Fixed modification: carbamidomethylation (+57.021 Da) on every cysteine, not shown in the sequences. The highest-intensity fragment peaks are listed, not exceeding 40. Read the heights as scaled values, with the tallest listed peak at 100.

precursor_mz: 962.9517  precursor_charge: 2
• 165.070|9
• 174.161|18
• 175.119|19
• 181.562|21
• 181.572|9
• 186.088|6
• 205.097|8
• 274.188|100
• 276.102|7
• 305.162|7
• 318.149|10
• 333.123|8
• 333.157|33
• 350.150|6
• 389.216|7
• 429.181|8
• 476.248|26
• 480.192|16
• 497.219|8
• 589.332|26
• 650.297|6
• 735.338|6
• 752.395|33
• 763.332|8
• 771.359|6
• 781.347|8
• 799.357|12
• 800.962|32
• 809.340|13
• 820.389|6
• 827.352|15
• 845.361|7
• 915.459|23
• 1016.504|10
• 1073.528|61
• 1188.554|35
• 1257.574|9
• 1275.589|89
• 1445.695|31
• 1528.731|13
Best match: FGQM(+15.99)K(+42.01)SDGTYYLSDVR
Estimated confidence: very likely, 90%
Modified residues: oxidation on M4 and acetylation on K5
Chemical formula: C84H125N21O29S
Calculated mass: 1923.8673 Da
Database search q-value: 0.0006
Protein: High-affinity glucose transporter HXT2 (HXT2, P23585)
Position in protein: 90-105
Measured neutral mass: 1923.889 Da
Order not fixed by the main ion series: F1-G2
Peaks accounted for: y1 (175.12), internal-GQ (186.09), b2 (205.10), y2 (274.19), internal-QM(+15.99) (276.10), a3 (305.16), internal-M(+15.99)K(+42.01) (318.15), internal-GQM(+15.99) (333.12), b3 (333.16), y3 (389.22), y4 (476.25), b4 (480.19), y5 (589.33), b5 (650.30), y6 (752.40), y7 (915.46), y8 (1016.50), y9 (1073.53), y10 (1188.55), y11-H2O (1257.57), y11 (1275.59), y12 (1445.70), y13-CH4SO (1528.73)

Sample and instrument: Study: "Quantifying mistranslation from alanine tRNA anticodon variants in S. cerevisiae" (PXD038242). Sampled organism(s): Saccharomyces cerevisiae. Sample conditions: material: cells; medium: medium lacking leucine and uracil. Proteins were cut into peptides with trypsin. Instrument = Orbitrap Eclipse; fragmentation = HCD.